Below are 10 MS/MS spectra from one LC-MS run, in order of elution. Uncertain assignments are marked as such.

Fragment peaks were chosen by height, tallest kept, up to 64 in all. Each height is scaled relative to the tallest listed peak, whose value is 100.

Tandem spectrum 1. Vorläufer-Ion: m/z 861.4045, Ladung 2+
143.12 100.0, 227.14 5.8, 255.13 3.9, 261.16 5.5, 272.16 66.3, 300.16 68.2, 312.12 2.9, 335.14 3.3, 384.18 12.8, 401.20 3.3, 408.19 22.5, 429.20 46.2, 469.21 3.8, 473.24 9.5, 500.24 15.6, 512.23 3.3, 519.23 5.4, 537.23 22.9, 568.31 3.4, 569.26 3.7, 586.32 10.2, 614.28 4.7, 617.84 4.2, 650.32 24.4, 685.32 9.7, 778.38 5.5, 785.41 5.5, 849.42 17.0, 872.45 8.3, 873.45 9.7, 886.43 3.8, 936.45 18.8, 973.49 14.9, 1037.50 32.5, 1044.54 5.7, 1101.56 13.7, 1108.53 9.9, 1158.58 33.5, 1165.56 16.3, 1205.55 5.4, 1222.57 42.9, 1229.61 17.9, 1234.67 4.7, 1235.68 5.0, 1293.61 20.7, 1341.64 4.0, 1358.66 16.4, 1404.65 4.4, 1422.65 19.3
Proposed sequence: (cam)-LEEAGGATSAQIEM(ox)NK [65%]; LE(cam)EAGGATSAQIEM(ox)NK [5%]
The peaks do not settle the modification site.
Peak identities (top candidate): 143.12 = a1 | 261.16 = y2 | 272.16 = a2 | 300.16 = b2 | 401.20 = a3 | 408.19 = y3 | 429.20 = b3 | 473.24 = y4-64 | 500.24 = b4 | 519.23 = y4-18 | 537.23 = y4 | 586.32 = y5-64 | 614.28 = b6 | 650.32 = y5 | 685.32 = b7 | 778.38 = y6 | 785.41 = y7-64 | 849.42 = y7 | 872.45 = y8-64 | 936.45 = y8 | 973.49 = y9-64 | 1037.50 = y9 | 1044.54 = y10-64 | 1101.56 = y11-64 | 1108.53 = y10 | 1158.58 = y12-64 | 1165.56 = y11 | 1205.55 = y12-17 | 1222.57 = y12 | 1229.61 = y13-64 | 1293.61 = y13 | 1358.66 = y14-64 | 1404.65 = y14-18 | 1422.65 = y14

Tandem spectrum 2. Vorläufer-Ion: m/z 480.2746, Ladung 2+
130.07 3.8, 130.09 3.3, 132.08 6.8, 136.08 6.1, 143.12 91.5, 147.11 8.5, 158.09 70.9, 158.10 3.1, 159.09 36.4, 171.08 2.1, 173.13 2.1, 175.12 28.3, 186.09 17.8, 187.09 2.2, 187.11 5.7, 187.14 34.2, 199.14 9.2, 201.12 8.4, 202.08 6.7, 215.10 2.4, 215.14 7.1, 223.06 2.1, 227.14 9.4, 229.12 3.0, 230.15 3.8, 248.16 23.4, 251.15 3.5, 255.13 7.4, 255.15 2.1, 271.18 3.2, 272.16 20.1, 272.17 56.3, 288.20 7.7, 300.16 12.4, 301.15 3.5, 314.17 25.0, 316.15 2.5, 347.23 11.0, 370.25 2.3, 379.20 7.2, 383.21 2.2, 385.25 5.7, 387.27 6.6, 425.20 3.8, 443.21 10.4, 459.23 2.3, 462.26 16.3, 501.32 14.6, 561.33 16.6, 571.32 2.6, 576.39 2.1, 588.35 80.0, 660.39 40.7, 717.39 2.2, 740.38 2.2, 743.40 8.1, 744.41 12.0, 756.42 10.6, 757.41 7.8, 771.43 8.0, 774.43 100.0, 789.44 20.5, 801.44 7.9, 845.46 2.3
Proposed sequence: (cam)-LEVVDVTK [85%]
Elemental formula: C42H74N10O15 | Calculated monoisotopic mass: 958.5335 Da
Peak identities: 130.09 = y1-17 | 143.12 = a1 | 147.11 = y1 | 230.15 = y2-18 | 248.16 = y2 | 272.16 = a2 | 300.16 = b2 | 314.17 = internal VVD | 316.15 = internal DVT | 347.23 = y3 | 443.21 = internal EVVD | 462.26 = y4 | 561.33 = y5 | 660.39 = y6 | 771.43 = y7-18 | 789.44 = y7

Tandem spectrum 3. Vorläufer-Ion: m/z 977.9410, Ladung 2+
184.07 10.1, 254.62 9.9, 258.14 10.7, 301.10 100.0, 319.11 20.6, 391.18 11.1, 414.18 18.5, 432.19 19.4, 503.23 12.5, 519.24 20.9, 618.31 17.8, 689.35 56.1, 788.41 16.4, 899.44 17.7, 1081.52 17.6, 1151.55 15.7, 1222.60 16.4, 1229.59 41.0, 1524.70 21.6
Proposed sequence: (cam)-C(cam)TLADDAAYEVAVQDEK [75%]
Peak identities: 258.14 = y2-18 | 301.10 = b2-18 | 319.11 = b2 | 391.18 = y3 | 414.18 = b3-18 | 432.19 = b3 | 503.23 = b4 | 519.24 = y4 | 618.31 = y5 | 689.35 = y6 | 788.41 = y7 | 899.44 = y8-18 | 1151.55 = y10 | 1222.60 = y11

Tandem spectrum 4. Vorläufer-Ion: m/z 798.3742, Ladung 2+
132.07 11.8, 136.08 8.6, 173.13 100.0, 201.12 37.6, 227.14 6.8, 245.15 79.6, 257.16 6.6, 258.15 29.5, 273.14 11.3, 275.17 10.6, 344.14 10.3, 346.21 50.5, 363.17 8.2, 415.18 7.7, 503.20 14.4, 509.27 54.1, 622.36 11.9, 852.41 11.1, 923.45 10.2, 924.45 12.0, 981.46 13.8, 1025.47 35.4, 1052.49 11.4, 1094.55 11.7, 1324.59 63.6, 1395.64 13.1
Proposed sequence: SIDDLEDE(cam)LYAQK [40%]; SIDDLED(cam)ELYAQK [30%]
The peaks do not settle the modification site.
Peak identities (top candidate): 136.08 = immonium Y | 173.13 = a2 | 201.12 = b2 | 257.16 = y2-18 | 258.15 = y2-17 | 275.17 = y2 | 344.14 = internal IDD | 346.21 = y3 | 363.17 = internal YAQ | 415.18 = internal DE(cam)L | 509.27 = y4 | 622.36 = y5 | 923.45 = y7 | 1052.49 = y8

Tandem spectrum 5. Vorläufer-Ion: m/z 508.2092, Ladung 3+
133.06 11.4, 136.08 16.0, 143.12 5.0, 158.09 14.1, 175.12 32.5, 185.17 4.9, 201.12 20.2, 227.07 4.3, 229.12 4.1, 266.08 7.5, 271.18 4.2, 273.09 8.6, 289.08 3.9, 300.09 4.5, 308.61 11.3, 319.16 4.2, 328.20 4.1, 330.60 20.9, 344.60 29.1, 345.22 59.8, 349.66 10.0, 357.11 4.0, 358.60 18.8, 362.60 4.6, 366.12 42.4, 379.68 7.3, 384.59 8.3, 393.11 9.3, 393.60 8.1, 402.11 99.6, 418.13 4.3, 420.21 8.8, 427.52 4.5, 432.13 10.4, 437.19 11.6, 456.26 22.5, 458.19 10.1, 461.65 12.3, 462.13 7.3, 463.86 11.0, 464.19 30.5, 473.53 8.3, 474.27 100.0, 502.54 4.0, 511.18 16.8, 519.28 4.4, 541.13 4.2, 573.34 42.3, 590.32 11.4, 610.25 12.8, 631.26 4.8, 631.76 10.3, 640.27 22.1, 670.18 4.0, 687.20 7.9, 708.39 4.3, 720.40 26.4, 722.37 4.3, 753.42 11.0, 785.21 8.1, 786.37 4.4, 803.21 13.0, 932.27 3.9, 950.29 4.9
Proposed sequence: unidentified

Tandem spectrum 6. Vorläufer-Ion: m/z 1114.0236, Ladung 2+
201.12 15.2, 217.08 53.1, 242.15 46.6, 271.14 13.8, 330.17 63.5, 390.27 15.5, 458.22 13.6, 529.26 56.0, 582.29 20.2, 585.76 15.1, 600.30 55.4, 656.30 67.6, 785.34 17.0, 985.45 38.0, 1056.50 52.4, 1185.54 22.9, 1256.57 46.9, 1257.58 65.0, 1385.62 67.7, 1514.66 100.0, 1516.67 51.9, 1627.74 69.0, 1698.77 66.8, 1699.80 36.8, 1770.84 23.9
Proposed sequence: SELQAALEEAEASLEH(cam)EEGK [55%]; SELQAALEEAEASLEHE(cam)EGK [10%]; SELQAALEEAEASLEHEE(cam)GK [10%]
The peaks do not settle the modification site.
Peak identities (top candidate): 201.12 = internal SL | 217.08 = b2 | 242.15 = internal LQ | 271.14 = internal QAA | 330.17 = b3 | 458.22 = b4 | 529.26 = b5 | 582.29 = b6-18 | 600.30 = b6 | 656.30 = y5 | 785.34 = y6 | 985.45 = y8 | 1056.50 = y9 | 1185.54 = y10 | 1256.57 = y11 | 1257.58 = y11 isotope | 1385.62 = y12 | 1514.66 = y13 | 1627.74 = y14 | 1698.77 = y15

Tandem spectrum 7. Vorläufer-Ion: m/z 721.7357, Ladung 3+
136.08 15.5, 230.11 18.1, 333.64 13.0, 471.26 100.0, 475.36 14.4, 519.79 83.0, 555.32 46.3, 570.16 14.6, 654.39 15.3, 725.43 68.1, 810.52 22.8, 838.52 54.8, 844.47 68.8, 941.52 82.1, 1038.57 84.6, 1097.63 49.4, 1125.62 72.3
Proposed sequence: (cam)-LRLDVAITGEPPPTATWLR [35%]
Peak identities: 471.26 = y8^2+ | 519.79 = y9^2+ | 555.32 = b4 | 654.39 = b5 | 725.43 = b6 | 810.52 = a7 | 838.52 = b7 | 844.47 = y7 | 941.52 = y8 | 1038.57 = y9 | 1097.63 = a10 | 1125.62 = b10

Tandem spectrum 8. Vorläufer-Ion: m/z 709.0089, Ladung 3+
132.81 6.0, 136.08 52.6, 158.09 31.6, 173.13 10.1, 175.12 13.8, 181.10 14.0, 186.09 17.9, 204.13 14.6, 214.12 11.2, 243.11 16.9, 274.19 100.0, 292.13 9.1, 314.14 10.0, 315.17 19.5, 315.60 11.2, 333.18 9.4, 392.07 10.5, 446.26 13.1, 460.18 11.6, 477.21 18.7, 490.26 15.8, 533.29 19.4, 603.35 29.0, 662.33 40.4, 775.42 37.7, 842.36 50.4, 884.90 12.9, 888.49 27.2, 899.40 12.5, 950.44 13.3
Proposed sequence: (cam)-GAGAYIC(cam)GEETALIESIEGK [65%]
Peak identities: 136.08 = immonium Y | 158.09 = a2 | 186.09 = b2 | 204.13 = y2 | 243.11 = b3 | 292.13 = internal GAY | 314.14 = b4 | 315.17 = y3-18 | 333.18 = y3 | 446.26 = y4 | 477.21 = b5 | 533.29 = y5 | 662.33 = y6 | 775.42 = y7 | 888.49 = y8

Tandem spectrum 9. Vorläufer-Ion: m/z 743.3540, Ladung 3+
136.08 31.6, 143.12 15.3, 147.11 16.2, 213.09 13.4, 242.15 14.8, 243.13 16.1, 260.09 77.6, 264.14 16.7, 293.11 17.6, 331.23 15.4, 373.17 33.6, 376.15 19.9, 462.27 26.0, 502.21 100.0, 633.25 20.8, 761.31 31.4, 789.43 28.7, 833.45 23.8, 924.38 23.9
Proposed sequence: (cam)-SDLEMQYETLQEELMALK [75%]
Peak identities: 136.08 = immonium Y | 147.11 = y1 | 242.15 = internal LQ | 243.13 = internal LE | 260.09 = b2 | 293.11 = internal YE | 331.23 = y3 | 373.17 = b3 | 462.27 = y4 | 502.21 = b4 | 633.25 = b5 | 761.31 = b6 | 833.45 = y7 | 924.38 = b7

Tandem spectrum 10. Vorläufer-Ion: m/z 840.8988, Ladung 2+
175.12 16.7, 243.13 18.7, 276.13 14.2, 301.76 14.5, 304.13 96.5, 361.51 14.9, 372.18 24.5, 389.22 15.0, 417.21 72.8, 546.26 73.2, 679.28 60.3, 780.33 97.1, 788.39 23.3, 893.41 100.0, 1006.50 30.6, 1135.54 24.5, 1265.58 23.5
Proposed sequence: (fo)-QFLEELLTTQC(cam)DR [90%]
Elemental formula: C71H113N19O26S | Calculated monoisotopic mass: 1679.7825 Da
Peak identities: 175.12 = y1 | 243.13 = internal LE | 276.13 = a2 | 304.13 = b2 | 372.18 = internal LEE | 389.22 = a3 | 417.21 = b3 | 546.26 = b4 | 679.28 = y5 | 780.33 = y6 | 788.39 = b6 | 893.41 = y7 | 1006.50 = y8 | 1135.54 = y9

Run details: Sample source (organism): Mus musculus. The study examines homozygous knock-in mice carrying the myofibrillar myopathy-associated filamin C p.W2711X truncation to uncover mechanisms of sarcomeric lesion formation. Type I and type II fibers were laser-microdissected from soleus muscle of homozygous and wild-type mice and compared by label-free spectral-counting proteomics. Recorded for this sample: material: soleus muscle fiber sarcoplasm, laser-microdissected; extract: tryptic digest. The protease used was trypsin. The instrument used was Q Exactive.